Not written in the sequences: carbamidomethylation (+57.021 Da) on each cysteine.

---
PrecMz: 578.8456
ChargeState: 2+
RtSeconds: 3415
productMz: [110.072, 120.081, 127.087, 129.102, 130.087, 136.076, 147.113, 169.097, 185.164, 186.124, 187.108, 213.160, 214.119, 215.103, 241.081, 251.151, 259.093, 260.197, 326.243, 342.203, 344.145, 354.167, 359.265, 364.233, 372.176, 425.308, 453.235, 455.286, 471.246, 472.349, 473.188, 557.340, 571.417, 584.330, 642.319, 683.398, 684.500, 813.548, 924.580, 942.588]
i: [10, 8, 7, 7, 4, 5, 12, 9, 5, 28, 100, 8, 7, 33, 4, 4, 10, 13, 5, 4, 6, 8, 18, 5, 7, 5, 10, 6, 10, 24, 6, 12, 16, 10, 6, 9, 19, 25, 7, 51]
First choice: N[Deamidated]VEELVIVLK - secure
Mods: deamidation on N1 | Molecular formula: C53H93N11O17 | Matched intensity: 75% | Protein match: Coatomer subunit beta (COPB1, P53618) | Location: 352-361 | Protein's organism: Homo sapiens
Annotation: y1-H2O+ = 129.102, y1-NH3+ = 130.087, y1+ = 147.113, int. LV-CO = 185.164, a2+ = 187.108, int. LV = 213.160, b2+ = 215.103, int. EE-H2O = 241.081, int. EE = 259.093, y2+ = 260.197, int. LVI = 326.243, int. ELV = 342.203, b3+ = 344.145, int. EEL-H2O = 354.167, y3+ = 359.265, int. EEL = 372.176, int. ELVI = 455.286, int. VEEL = 471.246, y4+ = 472.349, b4+ = 473.188, y5+ = 571.417, y6+ = 684.500, y7+ = 813.548, y8-H2O+ = 924.580, y8+ = 942.588

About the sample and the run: Derived from Homo sapiens. Proteins were subjected to digestion with trypsin. Fragmentation by HCD.